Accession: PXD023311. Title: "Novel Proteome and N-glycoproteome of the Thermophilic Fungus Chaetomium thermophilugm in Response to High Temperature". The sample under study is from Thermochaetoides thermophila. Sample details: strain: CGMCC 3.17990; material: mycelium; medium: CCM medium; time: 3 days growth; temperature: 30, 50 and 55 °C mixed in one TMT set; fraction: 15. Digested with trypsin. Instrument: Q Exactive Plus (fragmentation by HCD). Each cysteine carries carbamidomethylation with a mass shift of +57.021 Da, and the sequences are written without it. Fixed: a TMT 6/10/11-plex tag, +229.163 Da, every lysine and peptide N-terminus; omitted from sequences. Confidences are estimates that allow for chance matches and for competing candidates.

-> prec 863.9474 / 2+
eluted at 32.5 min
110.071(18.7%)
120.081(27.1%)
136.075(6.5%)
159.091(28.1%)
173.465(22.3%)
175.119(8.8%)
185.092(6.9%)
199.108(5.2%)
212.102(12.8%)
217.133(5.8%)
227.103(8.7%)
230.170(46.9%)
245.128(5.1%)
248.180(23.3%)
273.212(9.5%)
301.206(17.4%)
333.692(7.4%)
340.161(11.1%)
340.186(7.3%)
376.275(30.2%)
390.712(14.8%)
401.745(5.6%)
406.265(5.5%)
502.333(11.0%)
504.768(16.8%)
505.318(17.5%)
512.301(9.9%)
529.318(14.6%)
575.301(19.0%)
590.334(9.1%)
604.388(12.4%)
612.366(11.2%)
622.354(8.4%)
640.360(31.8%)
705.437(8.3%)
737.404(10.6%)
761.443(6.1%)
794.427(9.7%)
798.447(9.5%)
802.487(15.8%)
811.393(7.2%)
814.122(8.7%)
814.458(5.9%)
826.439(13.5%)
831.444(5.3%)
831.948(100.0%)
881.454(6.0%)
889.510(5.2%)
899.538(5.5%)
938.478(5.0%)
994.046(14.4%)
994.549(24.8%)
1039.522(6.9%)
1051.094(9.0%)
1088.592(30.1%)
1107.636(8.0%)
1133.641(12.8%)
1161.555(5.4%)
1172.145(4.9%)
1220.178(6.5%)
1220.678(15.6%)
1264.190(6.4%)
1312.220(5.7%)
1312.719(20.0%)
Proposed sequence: M(+15.99)FN(+0.98)ATAVEDLITR
Chance of being right: 0.40
Runners-up: nothing close
Observed mass: 1725.880 Da
Annotated peaks:
110.071(18.7%) ?
120.081(27.1%) imm(F)
136.075(6.5%) ?
159.091(28.1%) ?
173.465(22.3%) ?
175.119(8.8%) y1+
185.092(6.9%) ?
199.108(5.2%) ?
212.102(12.8%) ?
217.133(5.8%) ?
227.103(8.7%) ?
230.170(46.9%) whole tag
245.128(5.1%) ?
248.180(23.3%) ?
273.212(9.5%) ?
301.206(17.4%) ?
333.692(7.4%) ?
340.161(11.1%) ?
340.186(7.3%) ?
376.275(30.2%) ?
390.712(14.8%) ?
401.745(5.6%) ?
406.265(5.5%) ?
502.333(11.0%) y4+
504.768(16.8%) ?
505.318(17.5%) ?
512.301(9.9%) ?
529.318(14.6%) ?
575.301(19.0%) b3-CH4SO+
590.334(9.1%) ?
604.388(12.4%) ?
612.366(11.2%) ?
622.354(8.4%) ?
640.360(31.8%) ?
705.437(8.3%) ?
737.404(10.6%) ?
761.443(6.1%) ?
794.427(9.7%) ?
798.447(9.5%) ?
802.487(15.8%) ?
811.393(7.2%) b5+
814.122(8.7%) ?
814.458(5.9%) ?
826.439(13.5%) ?
831.444(5.3%) ?
831.948(100.0%) precursor-CH4SO++
881.454(6.0%) ?
889.510(5.2%) ?
899.538(5.5%) ?
938.478(5.0%) ?
994.046(14.4%) ?
994.549(24.8%) ?
1039.522(6.9%) ?
1051.094(9.0%) ?
1088.592(30.1%) y10+
1107.636(8.0%) ?
1133.641(12.8%) ?
1161.555(5.4%) b9-CH4SO+
1172.145(4.9%) ?
1220.178(6.5%) ?
1220.678(15.6%) ?
1264.190(6.4%) ?
1312.220(5.7%) ?
1312.719(20.0%) ?